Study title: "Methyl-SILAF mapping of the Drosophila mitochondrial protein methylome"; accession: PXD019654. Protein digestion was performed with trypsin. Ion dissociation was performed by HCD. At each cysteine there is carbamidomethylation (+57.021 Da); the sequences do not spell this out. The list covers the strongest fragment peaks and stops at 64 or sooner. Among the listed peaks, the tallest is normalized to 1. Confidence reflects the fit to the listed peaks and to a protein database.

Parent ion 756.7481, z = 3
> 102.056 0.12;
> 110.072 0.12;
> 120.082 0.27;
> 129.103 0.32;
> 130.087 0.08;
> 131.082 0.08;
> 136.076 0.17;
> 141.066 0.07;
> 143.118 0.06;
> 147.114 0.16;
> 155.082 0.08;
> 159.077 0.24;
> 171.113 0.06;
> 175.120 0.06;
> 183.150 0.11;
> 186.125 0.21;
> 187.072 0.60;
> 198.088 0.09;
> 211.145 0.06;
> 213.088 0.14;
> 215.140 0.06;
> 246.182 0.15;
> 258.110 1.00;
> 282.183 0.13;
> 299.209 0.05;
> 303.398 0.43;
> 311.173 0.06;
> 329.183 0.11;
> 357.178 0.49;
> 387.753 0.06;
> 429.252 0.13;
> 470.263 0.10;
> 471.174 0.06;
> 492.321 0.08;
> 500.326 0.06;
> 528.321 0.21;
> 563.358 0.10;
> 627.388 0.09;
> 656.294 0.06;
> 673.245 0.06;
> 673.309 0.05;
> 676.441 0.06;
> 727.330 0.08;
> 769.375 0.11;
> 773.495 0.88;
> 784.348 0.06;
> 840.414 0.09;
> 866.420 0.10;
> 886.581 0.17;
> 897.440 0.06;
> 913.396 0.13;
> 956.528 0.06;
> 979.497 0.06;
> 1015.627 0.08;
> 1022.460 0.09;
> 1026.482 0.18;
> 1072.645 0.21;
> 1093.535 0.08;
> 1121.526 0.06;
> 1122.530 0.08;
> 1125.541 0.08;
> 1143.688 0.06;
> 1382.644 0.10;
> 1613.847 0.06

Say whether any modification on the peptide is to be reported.
Negative.

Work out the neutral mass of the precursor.
By the relation M = (m/z − 1.00728) × 3, M is 2267.222 Da.

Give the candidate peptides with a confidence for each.
DAAVIGKPDEEAGELPLAFVVK, probability 0.99

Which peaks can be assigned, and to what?
ion	m/z
b3	258.110
y7	773.495
b2	187.072
b4	357.178
y1-18	129.103
imm F	120.082
a2	159.077
GK internal	186.125
PLAFV internal	528.321
y10	1072.645
y8	886.581
y1	147.114
y2	246.182
PD internal	213.088
y5^2+	282.183
PLAF internal	429.252
imm E	102.056
LP-28 internal	183.150
a4	329.183
b14	1382.644
b5	470.263
y5	563.358
PLAFVV internal	627.388
y9	1015.627
y4	492.321
b11	1125.541
y1-17	130.087
AV-28 internal	143.118
y15	1613.847
y11	1143.688
LP internal	211.145
AV internal	171.113
y6	676.441
PDEE internal	471.174
y18^2+	956.528
IGK internal	299.209

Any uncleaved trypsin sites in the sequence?
None present.

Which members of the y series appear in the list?
y1, y2, y4, y5, y6, y7, y8, y9, y10, y11, y15 and y18.

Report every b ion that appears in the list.
b2, b3, b4, b5, b11 and b14.

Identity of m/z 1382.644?
m/z 1382.644 is due to b14, that is, the first 14 residues (DAAVIGKPDEEAGE), charge 1+.